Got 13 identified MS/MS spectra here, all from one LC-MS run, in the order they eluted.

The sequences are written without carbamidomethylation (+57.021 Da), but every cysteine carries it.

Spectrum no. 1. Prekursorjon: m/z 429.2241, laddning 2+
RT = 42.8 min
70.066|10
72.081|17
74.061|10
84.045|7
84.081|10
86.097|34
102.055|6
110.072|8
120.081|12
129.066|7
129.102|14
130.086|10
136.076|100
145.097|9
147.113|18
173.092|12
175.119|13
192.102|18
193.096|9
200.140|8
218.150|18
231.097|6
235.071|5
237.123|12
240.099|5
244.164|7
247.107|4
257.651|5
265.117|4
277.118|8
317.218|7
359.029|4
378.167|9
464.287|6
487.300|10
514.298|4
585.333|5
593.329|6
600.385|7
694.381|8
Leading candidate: YTEFVAK
Est. probability: 99%
Modified residues: none | Elemental formula: C41H60N8O12 | Calculated monoisotopic mass: 856.4331 Da | Observed mass: 856.434 Da | Residues the ladder does not order: none
Explained peaks: 72.081 is imm. V, 74.061 is imm. T, 84.045 is imm. E-H2O, 84.081 is imm. K-NH3, 102.055 is imm. E, 120.081 is imm. F, 129.102 is y(1)-H2O, 130.086 is y(1)-NH3, 136.076 is imm. Y, 147.113 is y(1), 200.140 is y(2)-H2O, 218.150 is y(2), 231.097 is internal TE, 237.123 is a(2), 247.107 is b(2)-H2O, 265.117 is b(2), 277.118 is internal EF, 317.218 is y(3), 378.167 is internal TEF, 464.287 is y(4), 593.329 is y(5), 694.381 is y(6)

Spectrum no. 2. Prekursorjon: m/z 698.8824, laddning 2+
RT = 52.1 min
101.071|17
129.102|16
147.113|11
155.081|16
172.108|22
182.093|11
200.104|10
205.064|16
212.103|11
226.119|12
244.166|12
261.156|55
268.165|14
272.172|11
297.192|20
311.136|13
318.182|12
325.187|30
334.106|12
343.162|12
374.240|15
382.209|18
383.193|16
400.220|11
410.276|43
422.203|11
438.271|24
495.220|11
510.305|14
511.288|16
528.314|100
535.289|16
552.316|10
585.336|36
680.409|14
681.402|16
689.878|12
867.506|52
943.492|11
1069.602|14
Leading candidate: QAQTTPQVVATPR
Est. probability: 90%
Modified residues: none | Elemental formula: C59H101N19O20 | Calculated monoisotopic mass: 1395.7470 Da | Protein match: DIOX_N domain-containing protein (lin-40, O61907) | Observed mass: 1395.750 Da | Residues the ladder does not order: Q1-A2, P6-T11, P12-R13
Explained peaks: 101.071 is a(1), 172.108 is a(2), 182.093 is b(2)-H2O, 200.104 is b(2), 272.172 is y(2), 311.136 is b(3)-NH3, 325.187 is internal PQV, 689.878 is precursor-H2O^2, 867.506 is y(8), 1069.602 is y(10)

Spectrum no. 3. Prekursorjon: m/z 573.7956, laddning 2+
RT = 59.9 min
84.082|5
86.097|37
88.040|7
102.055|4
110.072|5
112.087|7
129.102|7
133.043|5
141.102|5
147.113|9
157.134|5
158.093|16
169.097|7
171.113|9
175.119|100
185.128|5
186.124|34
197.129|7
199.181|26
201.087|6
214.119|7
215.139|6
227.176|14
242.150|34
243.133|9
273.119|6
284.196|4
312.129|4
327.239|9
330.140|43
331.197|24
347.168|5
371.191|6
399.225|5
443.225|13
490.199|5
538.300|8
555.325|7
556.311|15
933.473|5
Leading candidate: NVCTEVLPSK
Est. probability: 90%
Modified residues: only the fixed ones | Elemental formula: C48H83N13O17S | Calculated monoisotopic mass: 1145.5751 Da | Protein match: DNA topoisomerase 2 top-2 (top-2, Q23670) | Observed mass: 1145.577 Da | Residues the ladder does not order: N1-V2, C3-L7, P8-S9
Explained peaks: 84.082 is imm. K-NH3, 86.097 is imm. L/I, 102.055 is imm. E, 129.102 is y(1)-H2O, 133.043 is imm. C(cam), 147.113 is y(1), 186.124 is a(2), 214.119 is b(2), 331.197 is y(3), 490.199 is internal VCTE, 933.473 is y(8)

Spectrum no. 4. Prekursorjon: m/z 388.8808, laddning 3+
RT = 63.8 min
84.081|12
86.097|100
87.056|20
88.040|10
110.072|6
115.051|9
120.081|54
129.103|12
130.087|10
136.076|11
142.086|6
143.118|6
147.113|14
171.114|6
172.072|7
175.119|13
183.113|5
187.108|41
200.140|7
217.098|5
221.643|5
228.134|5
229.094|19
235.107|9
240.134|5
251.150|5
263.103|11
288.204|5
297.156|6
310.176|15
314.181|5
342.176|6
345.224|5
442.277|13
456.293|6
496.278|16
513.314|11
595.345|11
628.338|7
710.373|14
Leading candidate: NGGILQYMIR
Est. probability: 99%
Modified residues: none | Elemental formula: C51H85N15O14S | Calculated monoisotopic mass: 1163.6121 Da | Protein match: Cytoplasmic aconitate hydratase (aco-1, Q23500) | Observed mass: 1163.621 Da | Residues the ladder does not order: N1-G2, Q6-M8
Explained peaks: 86.097 is imm. L/I, 87.056 is a(1), 136.076 is imm. Y, 172.072 is b(2), 175.119 is y(1), 228.134 is internal GGI, 229.094 is b(3), 288.204 is y(2), 314.181 is a(4), 342.176 is b(4), 710.373 is y(5)

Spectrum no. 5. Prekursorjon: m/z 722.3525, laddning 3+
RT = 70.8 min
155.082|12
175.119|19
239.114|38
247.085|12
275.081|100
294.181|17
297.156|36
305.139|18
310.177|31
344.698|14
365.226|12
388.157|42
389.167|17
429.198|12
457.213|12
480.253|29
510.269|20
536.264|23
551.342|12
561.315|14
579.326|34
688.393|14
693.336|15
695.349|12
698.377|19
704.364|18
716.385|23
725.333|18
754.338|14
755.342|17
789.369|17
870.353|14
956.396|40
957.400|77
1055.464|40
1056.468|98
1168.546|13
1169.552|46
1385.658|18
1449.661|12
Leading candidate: HTIQVHPGSSGYTETLM[Oxidation]YK
Est. probability: 90%
Modified residues: oxidation on M17 | Elemental formula: C95H145N25O31S | Calculated monoisotopic mass: 2164.0259 Da | Protein match: Spectrin beta chain (sma-1, G5EFW3) | Observed mass: 2164.036 Da | Residues the ladder does not order: H1-T2, I3-Q4, P7-L16, Y18-K19
Explained peaks: 239.114 is b(2), 310.177 is y(2), 457.213 is y(3), 480.253 is b(4), 561.315 is b(5)-H2O, 579.326 is b(5), 688.393 is a(6), 693.336 is y(13)-CH4SO^2, 698.377 is b(6)-H2O, 716.385 is b(6), 725.333 is y(13)^2, 789.369 is b(15)-H2O^2, 1385.658 is y(13)-CH4SO, 1449.661 is y(13)
Likely interfering peptide: NCIVSDEDTFSR (2+, m/z 721.81): 175.119 is y(1), 275.081 is b(2), 510.269 is y(4), 754.338 is y(6), 956.396 is y(8), 1055.464 is y(9), 1168.546 is y(10)

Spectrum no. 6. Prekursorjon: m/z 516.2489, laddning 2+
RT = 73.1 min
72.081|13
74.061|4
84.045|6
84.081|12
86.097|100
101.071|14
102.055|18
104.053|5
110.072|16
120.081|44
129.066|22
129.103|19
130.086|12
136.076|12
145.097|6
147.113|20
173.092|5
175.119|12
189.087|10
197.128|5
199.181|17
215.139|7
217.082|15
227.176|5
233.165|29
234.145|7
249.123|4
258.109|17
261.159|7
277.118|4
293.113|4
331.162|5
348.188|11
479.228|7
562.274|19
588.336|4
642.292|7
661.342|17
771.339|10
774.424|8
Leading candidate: LFEYMNSK
Est. probability: 99%
Modified residues: none | Elemental formula: C47H70N10O14S | Calculated monoisotopic mass: 1030.4794 Da | Protein match: Alpha-mannosidase (aman-2, Q2PJ74) | Observed mass: 1030.483 Da | Residues the ladder does not order: L1-F2
Explained peaks: 84.045 is imm. E-H2O, 84.081 is imm. K-NH3, 86.097 is imm. L/I, 102.055 is imm. E, 104.053 is imm. M, 120.081 is imm. F, 129.103 is y(1)-H2O, 130.086 is y(1)-NH3, 136.076 is imm. Y, 147.113 is y(1), 233.165 is a(2), 234.145 is y(2), 249.123 is internal FE-CO, 261.159 is b(2), 277.118 is internal FE, 293.113 is internal EY, 331.162 is y(3)-NH3, 348.188 is y(3), 479.228 is y(4), 642.292 is y(5), 771.339 is y(6)

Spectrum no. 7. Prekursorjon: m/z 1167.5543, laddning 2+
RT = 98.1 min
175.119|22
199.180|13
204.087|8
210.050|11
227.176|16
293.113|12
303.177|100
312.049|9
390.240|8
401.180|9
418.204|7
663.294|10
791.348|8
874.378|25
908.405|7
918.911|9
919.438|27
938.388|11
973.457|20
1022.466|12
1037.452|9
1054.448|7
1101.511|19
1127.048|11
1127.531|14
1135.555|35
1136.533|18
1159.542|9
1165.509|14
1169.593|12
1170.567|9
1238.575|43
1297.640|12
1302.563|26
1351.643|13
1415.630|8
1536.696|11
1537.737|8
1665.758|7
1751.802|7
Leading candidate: LIYESQNAIHQVM[Oxidation]QNMDQR
Est. probability: 99%
Modified residues: oxidation on M13 | Elemental formula: C97H156N30O33S2 | Calculated monoisotopic mass: 2333.0892 Da | Protein match: ERGIC-53-like protein (ile-1, G5EDE8) | Observed mass: 2333.094 Da | Residues the ladder does not order: S5-A8, N15-M16
Explained peaks: 175.119 is y(1), 199.180 is a(2), 227.176 is b(2), 293.113 is internal YE, 303.177 is y(2), 390.240 is b(3), 401.180 is y(3)-NH3, 418.204 is y(3), 663.294 is y(5), 791.348 is y(6), 874.378 is y(7)-CH4SO, 908.405 is y(15)^2, 919.438 is b(8), 938.388 is y(7), 973.457 is y(8)-CH4SO, 1022.466 is y(17)-CH4SO^2, 1037.452 is y(8), 1054.448 is y(17)^2, 1101.511 is y(9)-CH4SO, 1135.555 is precursor-CH4SO^2, 1165.509 is y(9), 1169.593 is b(10), 1238.575 is y(10)-CH4SO, 1297.640 is b(11), 1302.563 is y(10), 1351.643 is y(11)-CH4SO, 1415.630 is y(11)

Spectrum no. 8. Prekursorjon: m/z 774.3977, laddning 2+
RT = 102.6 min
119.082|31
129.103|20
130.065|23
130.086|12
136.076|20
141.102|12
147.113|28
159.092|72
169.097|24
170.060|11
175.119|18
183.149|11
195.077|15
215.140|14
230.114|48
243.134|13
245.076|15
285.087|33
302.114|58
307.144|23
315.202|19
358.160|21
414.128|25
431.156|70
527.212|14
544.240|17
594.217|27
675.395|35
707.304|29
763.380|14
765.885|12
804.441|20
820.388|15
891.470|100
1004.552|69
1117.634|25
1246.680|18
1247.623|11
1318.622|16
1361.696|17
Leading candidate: WDELLSEGRFPAK
Est. probability: 99%
Modified residues: none | Elemental formula: C71H106N18O21 | Calculated monoisotopic mass: 1546.7780 Da | Protein match: Cytochrome oxidase c subunit VIb (cox-6b, Q9BL34) | Observed mass: 1546.781 Da | Residues the ladder does not order: G8-F10, P11-A12
Explained peaks: 129.103 is y(1)-H2O, 130.086 is y(1)-NH3, 141.102 is internal PA-CO, 147.113 is y(1), 159.092 is imm. W, 169.097 is internal PA, 215.140 is internal EL-CO, 243.134 is internal EL, 245.076 is internal DE, 302.114 is b(2), 315.202 is y(3), 358.160 is internal DEL, 431.156 is b(3), 544.240 is b(4), 675.395 is y(6), 765.885 is precursor-NH3^2, 804.441 is y(7), 891.470 is y(8), 1004.552 is y(9), 1117.634 is y(10), 1246.680 is y(11), 1361.696 is y(12)
Likely interfering peptide: TQADALQILGDDCK (2+, m/z 774.37): 230.114 is b(2), 307.144 is y(2), 594.217 is y(5), 707.304 is y(6), 820.388 is y(7), 1318.622 is y(12)

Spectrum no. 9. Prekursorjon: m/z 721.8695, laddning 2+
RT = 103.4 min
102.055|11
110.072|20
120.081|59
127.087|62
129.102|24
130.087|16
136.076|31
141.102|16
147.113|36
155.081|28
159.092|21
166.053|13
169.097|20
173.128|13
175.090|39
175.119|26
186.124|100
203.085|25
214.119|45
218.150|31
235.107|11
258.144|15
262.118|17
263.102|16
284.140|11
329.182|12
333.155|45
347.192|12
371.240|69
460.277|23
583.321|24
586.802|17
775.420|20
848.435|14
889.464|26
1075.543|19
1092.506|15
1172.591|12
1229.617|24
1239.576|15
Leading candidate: NVGPWNSEVLEAK
Est. probability: 99%
Modified residues: none | Elemental formula: C64H99N17O21 | Calculated monoisotopic mass: 1441.7201 Da | Protein match: Fibronectin type-III domain-containing protein (let-805, Q9UB28) | Observed mass: 1441.724 Da | Residues the ladder does not order: N1-V2, S7-V9
Explained peaks: 102.055 is imm. E, 129.102 is y(1)-H2O, 130.087 is y(1)-NH3, 147.113 is y(1), 159.092 is imm. W, 186.124 is a(2), 214.119 is b(2), 218.150 is y(2), 329.182 is y(3)-H2O, 347.192 is y(3), 460.277 is y(4), 586.802 is y(10)^2, 775.420 is y(7), 889.464 is y(8), 1075.543 is y(9), 1172.591 is y(10), 1229.617 is y(11)

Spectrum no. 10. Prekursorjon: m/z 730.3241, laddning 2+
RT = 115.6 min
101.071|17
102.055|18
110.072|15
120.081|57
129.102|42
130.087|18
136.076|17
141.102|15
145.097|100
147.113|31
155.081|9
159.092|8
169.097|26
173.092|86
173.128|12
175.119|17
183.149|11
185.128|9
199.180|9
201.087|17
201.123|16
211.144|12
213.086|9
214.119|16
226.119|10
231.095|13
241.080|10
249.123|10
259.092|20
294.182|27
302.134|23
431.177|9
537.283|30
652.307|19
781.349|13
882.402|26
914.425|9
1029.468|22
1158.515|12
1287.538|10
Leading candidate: TAEEFTEDGWFK
Est. probability: 99%
Modified residues: none | Elemental formula: C67H90N14O23 | Calculated monoisotopic mass: 1458.6303 Da | Protein match: Fatty Acid CoA Synthetase family (acs-11, Q20264) | Observed mass: 1458.634 Da | Residues the ladder does not order: T1-A2, G9-W10
Explained peaks: 102.055 is imm. E, 120.081 is imm. F, 129.102 is y(1)-H2O, 130.087 is y(1)-NH3, 145.097 is a(2), 147.113 is y(1), 155.081 is b(2)-H2O, 159.092 is imm. W, 173.092 is b(2), 201.087 is internal AE, 249.123 is internal FT, 259.092 is internal EE, 294.182 is y(2), 302.134 is b(3), 431.177 is b(4), 537.283 is y(4), 652.307 is y(5), 781.349 is y(6), 882.402 is y(7), 1029.468 is y(8), 1158.515 is y(9), 1287.538 is y(10)

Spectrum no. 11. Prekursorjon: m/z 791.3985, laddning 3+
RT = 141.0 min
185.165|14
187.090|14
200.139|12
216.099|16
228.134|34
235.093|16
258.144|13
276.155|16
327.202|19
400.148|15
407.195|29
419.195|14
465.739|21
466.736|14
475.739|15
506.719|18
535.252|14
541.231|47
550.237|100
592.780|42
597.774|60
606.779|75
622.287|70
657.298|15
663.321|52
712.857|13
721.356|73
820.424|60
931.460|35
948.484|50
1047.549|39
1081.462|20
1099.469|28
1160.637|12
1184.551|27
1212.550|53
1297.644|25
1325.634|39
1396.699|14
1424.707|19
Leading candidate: MMHTRPEESLLVQVVSQMEK
Est. probability: 99%
Modified residues: none | Elemental formula: C100H170N28O32S3 | Calculated monoisotopic mass: 2371.1698 Da | Observed mass: 2371.174 Da | Residues the ladder does not order: M1-H3, T4-R5, P6-E8, E19-K20
Explained peaks: 200.139 is internal VQ-CO, 216.099 is internal SQ, 228.134 is internal VQ, 235.093 is a(2), 258.144 is y(2)-H2O, 276.155 is y(2), 327.202 is internal VQV, 400.148 is b(3), 407.195 is y(3), 465.739 is y(8)-H2O^2, 506.719 is b(8)^2, 535.252 is y(4), 541.231 is b(9)-H2O^2, 550.237 is b(9)^2, 597.774 is b(10)-H2O^2, 606.779 is b(10)^2, 622.287 is y(5), 657.298 is b(5), 663.321 is b(11)^2, 712.857 is b(12)^2, 721.356 is y(6), 820.424 is y(7), 931.460 is y(8)-NH3, 948.484 is y(8), 1047.549 is y(9), 1081.462 is b(9)-H2O, 1099.469 is b(9), 1160.637 is y(10), 1184.551 is a(10), 1212.550 is b(10), 1297.644 is a(11), 1325.634 is b(11), 1424.707 is b(12)

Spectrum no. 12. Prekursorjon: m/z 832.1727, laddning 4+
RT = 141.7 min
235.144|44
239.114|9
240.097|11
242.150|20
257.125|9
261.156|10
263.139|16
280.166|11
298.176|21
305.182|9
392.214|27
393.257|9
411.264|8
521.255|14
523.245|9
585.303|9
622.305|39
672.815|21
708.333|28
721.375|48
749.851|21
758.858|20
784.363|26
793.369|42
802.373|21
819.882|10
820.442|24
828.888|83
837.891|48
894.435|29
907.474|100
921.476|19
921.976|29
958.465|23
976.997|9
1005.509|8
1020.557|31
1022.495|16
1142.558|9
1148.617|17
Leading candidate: VYPPYNIYVSAHSDATSALQQISVVTESGTK
Est. probability: 90%
Modified residues: none | Elemental formula: C148H229N37O50 | Calculated monoisotopic mass: 3324.6514 Da | Observed mass: 3324.662 Da | Residues the ladder does not order: V1-Y2, P3-Q20, G29-K31
Explained peaks: 235.144 is a(2), 263.139 is b(2), 305.182 is y(3), 392.214 is y(4), 521.255 is y(5), 585.303 is internal PPYNI, 622.305 is y(6), 721.375 is y(7), 820.442 is y(8), 907.474 is y(9), 1020.557 is y(10), 1148.617 is y(11)

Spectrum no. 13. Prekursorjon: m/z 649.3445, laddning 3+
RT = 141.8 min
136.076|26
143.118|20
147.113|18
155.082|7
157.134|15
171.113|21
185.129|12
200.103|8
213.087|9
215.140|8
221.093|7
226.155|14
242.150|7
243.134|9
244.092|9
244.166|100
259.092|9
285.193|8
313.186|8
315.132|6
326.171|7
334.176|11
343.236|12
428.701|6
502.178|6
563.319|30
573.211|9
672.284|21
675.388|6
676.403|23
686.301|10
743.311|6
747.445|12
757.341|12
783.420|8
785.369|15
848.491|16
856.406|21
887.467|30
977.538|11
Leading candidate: VAGGEEEIAIETAIGYVPK
Est. probability: 99%
Modified residues: none | Elemental formula: C87H140N20O30 | Calculated monoisotopic mass: 1945.0044 Da | Protein match: Phosphoenolpyruvate carboxykinase [GTP] (pck-1, O44906) | Observed mass: 1945.012 Da | Residues the ladder does not order: V1-A2, G3-E7, G15-Y16
Explained peaks: 136.076 is imm. Y, 143.118 is a(2), 147.113 is y(1), 157.134 is internal IA-CO, 171.113 is b(2), 185.129 is internal IA, 215.140 is internal EI-CO, 221.093 is internal GY, 226.155 is y(2)-H2O, 242.150 is internal AIG, 243.134 is internal EI, 244.092 is internal GGE, 244.166 is y(2), 259.092 is internal EE, 315.132 is internal AGGE, 334.176 is internal IGY, 343.236 is y(3), 563.319 is y(5), 672.284 is b(7), 676.403 is y(6), 747.445 is y(7), 785.369 is b(8), 848.491 is y(8), 856.406 is b(9), 977.538 is y(9)

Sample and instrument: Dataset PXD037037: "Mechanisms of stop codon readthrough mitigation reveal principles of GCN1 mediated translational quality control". Organisms in this study: Caenorhabditis elegans and Homo sapiens. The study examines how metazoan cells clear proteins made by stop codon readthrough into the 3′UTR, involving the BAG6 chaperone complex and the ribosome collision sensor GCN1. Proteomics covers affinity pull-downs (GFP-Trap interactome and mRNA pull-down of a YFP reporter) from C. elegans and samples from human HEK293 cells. Proteolysis was carried out with trypsin. MS/MS on Q Exactive HF, fragmentation by HCD.